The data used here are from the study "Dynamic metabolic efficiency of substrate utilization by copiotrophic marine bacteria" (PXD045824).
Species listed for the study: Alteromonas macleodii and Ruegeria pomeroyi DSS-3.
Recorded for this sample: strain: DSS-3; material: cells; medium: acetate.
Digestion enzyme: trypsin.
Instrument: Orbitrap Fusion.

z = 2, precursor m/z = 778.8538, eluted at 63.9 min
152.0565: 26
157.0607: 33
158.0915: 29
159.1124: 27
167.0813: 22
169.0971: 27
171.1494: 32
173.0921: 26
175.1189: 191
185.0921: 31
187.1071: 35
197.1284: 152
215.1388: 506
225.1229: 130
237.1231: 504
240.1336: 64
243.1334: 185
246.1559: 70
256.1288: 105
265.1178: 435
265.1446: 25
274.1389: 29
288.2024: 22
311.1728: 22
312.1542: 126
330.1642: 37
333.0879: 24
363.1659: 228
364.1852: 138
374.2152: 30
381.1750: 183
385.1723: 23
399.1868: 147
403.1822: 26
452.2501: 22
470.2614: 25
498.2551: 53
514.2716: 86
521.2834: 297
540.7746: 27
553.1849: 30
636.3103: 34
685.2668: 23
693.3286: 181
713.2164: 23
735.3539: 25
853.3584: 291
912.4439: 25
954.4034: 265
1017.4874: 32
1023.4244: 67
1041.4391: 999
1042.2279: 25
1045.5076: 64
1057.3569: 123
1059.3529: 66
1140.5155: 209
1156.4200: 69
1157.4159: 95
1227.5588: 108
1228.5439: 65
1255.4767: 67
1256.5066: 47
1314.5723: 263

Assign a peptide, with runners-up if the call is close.
EISSVSTC[Carbamidomethyl]GDFQAR
Chance of being right: 99%

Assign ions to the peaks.
y9 at 1041.4391; a2 at 215.1388; y4 at 521.2834; y7 at 853.3584; y8 at 954.4034; y12 at 1314.5723; y10 at 1140.5155; y1 at 175.1189; b2 at 243.1334; y6 at 693.3286; b4-H2O at 399.1868; b2-H2O at 225.1229; b3-H2O at 312.1542; internal SSV-H2O at 256.1288; y2 at 246.1559; y9-H2O at 1023.4244; b5-H2O at 498.2551; b3 at 330.1642; internal SV at 187.1071; y5 at 636.3103; y3 at 374.2152; internal SSV at 274.1389; y1-NH3 at 158.0915; internal SV-CO at 159.1124; internal SV-H2O at 169.0971; internal C[Carbamidomethyl]GD at 333.0879

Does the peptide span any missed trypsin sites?
No.

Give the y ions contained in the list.
y1, y2, y3, y4, y5, y6, y7, y8, y9, y10 and y12.

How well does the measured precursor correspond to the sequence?
With a calculated m/z of 778.8541, the error comes to -0.4 ppm.